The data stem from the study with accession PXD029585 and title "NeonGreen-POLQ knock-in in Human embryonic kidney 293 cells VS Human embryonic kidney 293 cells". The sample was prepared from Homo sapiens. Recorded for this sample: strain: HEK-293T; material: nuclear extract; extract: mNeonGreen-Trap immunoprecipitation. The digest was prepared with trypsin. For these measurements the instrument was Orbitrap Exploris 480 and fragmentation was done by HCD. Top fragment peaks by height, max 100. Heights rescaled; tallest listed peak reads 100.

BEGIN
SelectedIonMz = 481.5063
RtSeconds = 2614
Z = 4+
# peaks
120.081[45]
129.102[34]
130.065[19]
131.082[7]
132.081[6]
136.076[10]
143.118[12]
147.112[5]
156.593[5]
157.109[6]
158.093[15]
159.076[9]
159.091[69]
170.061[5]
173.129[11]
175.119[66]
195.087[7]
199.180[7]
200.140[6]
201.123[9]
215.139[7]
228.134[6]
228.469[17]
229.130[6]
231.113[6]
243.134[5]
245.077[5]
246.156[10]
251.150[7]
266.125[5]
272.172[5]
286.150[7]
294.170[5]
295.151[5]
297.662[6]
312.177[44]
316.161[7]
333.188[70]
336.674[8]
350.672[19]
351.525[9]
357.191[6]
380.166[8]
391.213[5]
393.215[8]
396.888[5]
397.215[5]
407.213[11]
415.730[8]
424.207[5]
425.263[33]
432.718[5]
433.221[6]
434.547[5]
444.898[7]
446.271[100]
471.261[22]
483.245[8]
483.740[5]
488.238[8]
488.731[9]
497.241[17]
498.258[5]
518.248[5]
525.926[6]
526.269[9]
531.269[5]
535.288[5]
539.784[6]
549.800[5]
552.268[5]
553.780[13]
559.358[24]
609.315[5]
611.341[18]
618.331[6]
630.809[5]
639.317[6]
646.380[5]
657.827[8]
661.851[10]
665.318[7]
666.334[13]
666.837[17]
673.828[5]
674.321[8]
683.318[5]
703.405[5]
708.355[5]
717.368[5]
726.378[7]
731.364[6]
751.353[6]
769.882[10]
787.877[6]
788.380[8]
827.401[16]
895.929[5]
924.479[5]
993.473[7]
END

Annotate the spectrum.
446.271: y4
333.188: y3
175.119: y1
559.358: y5
497.241: b9^2+
158.093: y1-17
553.780: b10^2+
246.156: y2
488.731: b9-17^2+
488.238: b9-18^2+
674.321: b13-17^2+
380.166: b4
316.161: y3-17
993.473: b9
195.087: b2
229.130: y2-17
157.109: y1-18
639.317: b12^2+
751.353: b7
424.207: b8-17^2+
432.718: b8^2+
673.828: b13-18^2+
646.380: y6
630.809: b12-17^2+
703.405: y7
266.125: b3

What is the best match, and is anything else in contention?
  HGANKENLELNGSILSAR, probability 99%

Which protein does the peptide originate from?
Isoform 3 of Protein regulator of cytokinesis 1 (PRC1, O43663-3), residues 501 to 518.

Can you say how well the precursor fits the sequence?
Calculated m/z 481.5065 implies an error of -0.5 ppm.